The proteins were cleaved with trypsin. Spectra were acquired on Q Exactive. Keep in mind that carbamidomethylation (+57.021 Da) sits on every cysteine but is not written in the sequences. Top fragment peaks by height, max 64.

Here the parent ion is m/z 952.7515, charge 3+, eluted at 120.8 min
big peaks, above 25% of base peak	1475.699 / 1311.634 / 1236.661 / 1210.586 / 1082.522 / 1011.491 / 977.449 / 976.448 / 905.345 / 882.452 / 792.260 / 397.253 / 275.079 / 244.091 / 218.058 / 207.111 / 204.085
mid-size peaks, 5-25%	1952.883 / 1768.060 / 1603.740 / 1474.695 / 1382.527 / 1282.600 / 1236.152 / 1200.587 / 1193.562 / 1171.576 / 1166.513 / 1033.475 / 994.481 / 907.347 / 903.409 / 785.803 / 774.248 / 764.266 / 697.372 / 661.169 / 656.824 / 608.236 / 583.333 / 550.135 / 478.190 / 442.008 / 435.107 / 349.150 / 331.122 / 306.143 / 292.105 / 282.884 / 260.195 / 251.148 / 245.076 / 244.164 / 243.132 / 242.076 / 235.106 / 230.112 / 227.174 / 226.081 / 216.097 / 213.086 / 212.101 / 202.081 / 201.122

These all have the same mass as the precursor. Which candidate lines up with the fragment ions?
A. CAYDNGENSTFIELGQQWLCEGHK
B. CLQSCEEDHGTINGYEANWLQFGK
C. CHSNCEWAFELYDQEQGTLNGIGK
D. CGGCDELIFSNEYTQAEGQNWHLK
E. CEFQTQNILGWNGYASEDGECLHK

Answer: D

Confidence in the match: confident
Marked peaks:
- 202.081: int. SN
- 207.111: int. FS-CO
- 212.101: int. TQ-H2O
- 216.097: int. NE-CO
- 218.058: b2
- 226.081: int. NE-H2O
- 227.174: int. LI
- 230.112: int. TQ
- 235.106: int. FS
- 243.132: int. EL
- 244.091: int. NE
- 245.076: int. DE
- 251.148: int. HL
- 260.195: y2
- 275.079: b3
- 331.122: int. SNE
- 349.150: int. FSN
- 397.253: y3
- 435.107: b4
- 478.190: int. FSNE
- 550.135: b5
- 583.333: y4
- 661.169: b6-H2O
- 697.372: y5
- 764.266: a7
- 774.248: b7-H2O
- 792.260: b7
- 882.452: y7
- 905.345: b8
- 976.448: y16++
- 1011.491: y8
- 1082.522: y9
- 1193.562: y10-NH3
- 1210.586: y10
- 1311.634: y11
- 1382.527: b12
- 1474.695: y12
- 1475.699: y12 M+1
- 1603.740: y13